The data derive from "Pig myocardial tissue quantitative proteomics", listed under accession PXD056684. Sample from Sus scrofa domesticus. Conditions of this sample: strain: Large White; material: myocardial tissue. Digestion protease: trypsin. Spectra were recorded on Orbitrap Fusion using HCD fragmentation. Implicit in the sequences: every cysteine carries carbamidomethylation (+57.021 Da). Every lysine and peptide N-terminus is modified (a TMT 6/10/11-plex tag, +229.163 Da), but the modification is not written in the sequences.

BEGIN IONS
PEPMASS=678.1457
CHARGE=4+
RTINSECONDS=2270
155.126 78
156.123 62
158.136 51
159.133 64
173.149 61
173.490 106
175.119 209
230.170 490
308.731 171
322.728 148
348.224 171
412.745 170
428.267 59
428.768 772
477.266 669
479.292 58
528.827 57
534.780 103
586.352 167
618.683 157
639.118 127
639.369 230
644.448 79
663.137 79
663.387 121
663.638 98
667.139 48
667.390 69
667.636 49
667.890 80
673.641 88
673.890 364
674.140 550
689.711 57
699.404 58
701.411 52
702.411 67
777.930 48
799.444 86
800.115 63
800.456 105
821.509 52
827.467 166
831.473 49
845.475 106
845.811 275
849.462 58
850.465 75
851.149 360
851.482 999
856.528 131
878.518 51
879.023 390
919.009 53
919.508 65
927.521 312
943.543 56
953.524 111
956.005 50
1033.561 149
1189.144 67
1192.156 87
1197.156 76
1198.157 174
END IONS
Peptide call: GKPDTVVKEDEEYKR
Reliability: very high
Modifications: only the fixed ones; Formula: C109[13C]16H205N25[15N]4O36; Intensity explained: 56%; Bond coverage: 10 of 14; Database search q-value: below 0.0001; Measured neutral mass: 2708.554 Da; Order taken from the database: G1-K2, P3-D4, K8-E9, Y13-K14
Fragment assignments: 428.768: b4++, 477.266: y5++, 674.140: precursor-NH3++++ isotope, 230.170: whole tag, 879.023: b10++, 673.890: precursor-NH3++++, 927.521: y11++, 175.119: y1, 348.224: y3++, 412.745: y4++, 586.352: b10+++, 827.467: y9++, 618.683: y11+++, 1033.561: y13++, 322.728: b2++, 856.528: b4, 953.524: y5, 534.780: y6++, 673.641: precursor-H2O++++, 644.448: b2, 919.508: y11-NH3++ isotope, 479.292: b5++, 528.827: b6++, 943.543: b11++, 919.009: y11-NH3++, 821.509: b9++, 777.930: y8++